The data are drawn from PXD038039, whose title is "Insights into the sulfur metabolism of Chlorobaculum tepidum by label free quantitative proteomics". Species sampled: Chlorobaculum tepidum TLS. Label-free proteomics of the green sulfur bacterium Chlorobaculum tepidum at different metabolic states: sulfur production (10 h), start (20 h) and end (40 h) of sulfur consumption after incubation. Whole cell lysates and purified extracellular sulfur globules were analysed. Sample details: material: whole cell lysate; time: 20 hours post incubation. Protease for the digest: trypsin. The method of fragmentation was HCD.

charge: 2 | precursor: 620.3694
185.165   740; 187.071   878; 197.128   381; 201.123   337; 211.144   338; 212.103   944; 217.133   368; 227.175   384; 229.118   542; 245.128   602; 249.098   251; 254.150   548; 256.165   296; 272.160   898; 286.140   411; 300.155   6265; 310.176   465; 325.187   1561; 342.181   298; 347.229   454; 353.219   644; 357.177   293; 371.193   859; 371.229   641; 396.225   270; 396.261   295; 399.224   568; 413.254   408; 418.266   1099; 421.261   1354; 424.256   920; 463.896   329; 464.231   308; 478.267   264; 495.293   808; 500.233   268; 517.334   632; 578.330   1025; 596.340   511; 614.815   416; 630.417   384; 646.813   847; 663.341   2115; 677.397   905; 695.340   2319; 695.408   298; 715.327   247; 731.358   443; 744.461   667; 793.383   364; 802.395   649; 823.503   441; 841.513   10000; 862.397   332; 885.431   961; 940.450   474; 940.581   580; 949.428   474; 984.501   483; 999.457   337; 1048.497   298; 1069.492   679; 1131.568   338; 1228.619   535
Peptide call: ADLVPNLVATVK, 99%
Modified residues: none; Elemental formula: C56H98N14O17; Monoisotopic mass: 1238.7234 Da; Error: +0.7 ppm; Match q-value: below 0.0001; Precursor neutral mass: 1238.724 Da
Peak identities:
185.165   740 (?); 187.071   878 (b2); 197.128   381 (int VP); 201.123   337 (int TV); 211.144   338 (?); 212.103   944 (int PN); 217.133   368 (?); 227.175   384 (?); 229.118   542 (int DL); 245.128   602 (?); 249.098   251 (?); 254.150   548 (?); 256.165   296 (?); 272.160   898 (a3); 286.140   411 (?); 300.155   6265 (b3); 310.176   465 (?); 325.187   1561 (int PNL); 342.181   298 (?); 347.229   454 (y3); 353.219   644 (?); 357.177   293 (?); 371.193   859 (?); 371.229   641 (a4); 396.225   270 (?); 396.261   295 (?); 399.224   568 (b4); 413.254   408 (?); 418.266   1099 (y4); 421.261   1354 (y8²⁺); 424.256   920 (int LVPN); 463.896   329 (?); 464.231   308 (?); 478.267   264 (b5-H2O); 495.293   808 (int PNLVA); 500.233   268 (?); 517.334   632 (y5); 578.330   1025 (?); 596.340   511 (int PNLVAT); 614.815   416 (?); 630.417   384 (y6); 646.813   847 (?); 663.341   2115 (?); 677.397   905 (?); 695.340   2319 (?); 695.408   298 (?); 715.327   247 (?); 731.358   443 (?); 744.461   667 (y7); 793.383   364 (?); 802.395   649 (?); 823.503   441 (y8-H2O); 841.513   10000 (y8); 862.397   332 (?); 885.431   961 (?); 940.450   474 (?); 940.581   580 (y9); 949.428   474 (?); 984.501   483 (?); 999.457   337 (?); 1048.497   298 (?); 1069.492   679 (?); 1131.568   338 (?); 1228.619   535 (?)
Probable co-eluting peptide: AALDVPPFVM[Oxidation]AGGHASFR, 3+, precursor 620.31. Ions: 256.17 = b3 | 371.19 = b4 | 731.36 = y7 | 802.40 = y8 | 949.43 = y9 | 1048.50 = y10